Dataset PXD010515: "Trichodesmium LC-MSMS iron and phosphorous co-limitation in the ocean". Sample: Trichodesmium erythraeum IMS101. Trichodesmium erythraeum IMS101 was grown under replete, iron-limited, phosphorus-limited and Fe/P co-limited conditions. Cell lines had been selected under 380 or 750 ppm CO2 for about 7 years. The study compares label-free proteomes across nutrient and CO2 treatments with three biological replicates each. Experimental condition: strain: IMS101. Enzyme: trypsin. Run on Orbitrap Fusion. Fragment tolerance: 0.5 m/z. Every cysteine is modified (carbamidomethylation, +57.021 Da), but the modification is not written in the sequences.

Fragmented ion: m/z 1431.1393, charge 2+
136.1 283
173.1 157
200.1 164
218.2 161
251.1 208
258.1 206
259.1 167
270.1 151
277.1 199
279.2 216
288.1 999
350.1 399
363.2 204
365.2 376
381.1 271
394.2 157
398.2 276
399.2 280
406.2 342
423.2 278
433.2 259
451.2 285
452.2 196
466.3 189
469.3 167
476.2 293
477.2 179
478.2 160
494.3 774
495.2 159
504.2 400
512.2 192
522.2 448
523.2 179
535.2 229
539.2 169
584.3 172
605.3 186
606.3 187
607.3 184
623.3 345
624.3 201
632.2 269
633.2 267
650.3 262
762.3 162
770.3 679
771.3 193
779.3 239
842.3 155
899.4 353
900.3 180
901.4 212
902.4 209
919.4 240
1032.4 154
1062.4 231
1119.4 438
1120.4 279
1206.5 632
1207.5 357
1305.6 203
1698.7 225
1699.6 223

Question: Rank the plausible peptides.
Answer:
  TADYAQEGTLIYDDVSGYEFEEFAK: near certain

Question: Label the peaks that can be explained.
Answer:
b3	288.1
y4	494.3
y6	770.3
y10	1206.5
b5	522.2
y9	1119.4
b5-H2O	504.2
y3	365.2
y10 isotope	1207.5
y7	899.4
y5	623.3
y4-H2O	476.2
b4	451.2
immonium Y	136.1
y9 isotope	1120.4
a4	423.2
b6-H2O	632.2
b6	650.3
b4-H2O	433.2
b9-H2O	919.4
b7	779.3
y8	1062.4
y14	1698.7
y14 isotope	1699.6
y11	1305.6
y6 isotope	771.3
y5-NH3	606.3
y5-H2O	605.3
y7 isotope	900.3
b5 isotope	523.2
y2-H2O	200.1
b7-NH3	762.3
y2	218.2
y4 isotope	495.2
b2	173.1
b10-H2O	1032.4
b3-H2O	270.1

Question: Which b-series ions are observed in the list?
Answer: b2, b3, b4, b5, b6 and b7.

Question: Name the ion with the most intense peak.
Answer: Peak at m/z 288.1, assigned b3: the first 3 residues (TAD), charge 1+.

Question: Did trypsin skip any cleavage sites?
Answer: It has none.

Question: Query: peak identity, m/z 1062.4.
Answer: The peak at m/z 1062.4 comes from y8, that is, the last 8 residues (YEFEEFAK), charge 1+.